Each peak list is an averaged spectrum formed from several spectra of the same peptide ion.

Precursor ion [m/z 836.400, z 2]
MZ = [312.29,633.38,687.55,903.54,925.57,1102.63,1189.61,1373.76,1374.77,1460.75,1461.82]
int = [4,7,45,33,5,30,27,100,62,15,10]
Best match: NPSPSSGAAASIAEAADR, highly likely
Modified residues: none; Share of listed intensity explained: 95%
Fragment annotation:
m/z 1373.76: y15+
m/z 1374.77: y15+ 13C
m/z 687.55: y15++
m/z 903.54: y9+
m/z 1102.63: y12+
m/z 1189.61: y13+
m/z 1460.75: y16+
m/z 1461.82: y16+ 13C

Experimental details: The specimen is from Zea mays. Frag. method: HCD. Fragment tolerance: 0.5 m/z.